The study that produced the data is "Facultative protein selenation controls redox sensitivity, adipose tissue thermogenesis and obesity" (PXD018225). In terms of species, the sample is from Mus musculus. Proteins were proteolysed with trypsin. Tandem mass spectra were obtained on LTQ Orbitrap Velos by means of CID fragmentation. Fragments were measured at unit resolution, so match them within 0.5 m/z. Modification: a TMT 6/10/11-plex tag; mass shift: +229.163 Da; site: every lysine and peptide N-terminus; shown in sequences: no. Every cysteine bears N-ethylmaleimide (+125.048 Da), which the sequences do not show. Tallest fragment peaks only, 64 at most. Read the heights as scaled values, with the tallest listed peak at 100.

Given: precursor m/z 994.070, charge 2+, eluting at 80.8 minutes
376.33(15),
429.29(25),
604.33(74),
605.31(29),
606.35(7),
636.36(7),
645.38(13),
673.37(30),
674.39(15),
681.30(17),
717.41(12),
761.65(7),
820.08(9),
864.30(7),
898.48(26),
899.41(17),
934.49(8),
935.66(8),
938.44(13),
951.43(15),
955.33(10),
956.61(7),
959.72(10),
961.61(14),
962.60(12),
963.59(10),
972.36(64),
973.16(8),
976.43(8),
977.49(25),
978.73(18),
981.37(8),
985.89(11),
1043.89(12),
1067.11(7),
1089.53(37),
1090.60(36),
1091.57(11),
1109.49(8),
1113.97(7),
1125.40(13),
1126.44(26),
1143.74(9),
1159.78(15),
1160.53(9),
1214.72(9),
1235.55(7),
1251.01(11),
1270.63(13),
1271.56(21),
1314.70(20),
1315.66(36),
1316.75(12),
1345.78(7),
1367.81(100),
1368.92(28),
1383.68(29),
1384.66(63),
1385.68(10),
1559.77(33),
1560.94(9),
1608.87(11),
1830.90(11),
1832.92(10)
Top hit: AQPFPQPQFIPMK
ID confidence: 99%
Bond coverage: 7 of 12; Protein: Tyrosine-protein kinase transmembrane receptor ROR2 (Ror2, Q9Z138); Protein's organism: Mus musculus; Residues the ladder does not order: A1-Q2, P3-F4, P5-Q6, P7-Q8, P11-M12
Fragment annotation: 376.33 y1, 604.33 y3, 717.41 y4, 864.30 y5, 1089.53 y7, 1314.70 y9, 429.29 b2, 673.37 b4, 898.48 b6, 1270.63 b9, 1383.68 b10, 977.49 b7-18, 645.38 a4, 605.31 y3 M+1, 674.39 b4 M+1, 899.41 b6 M+1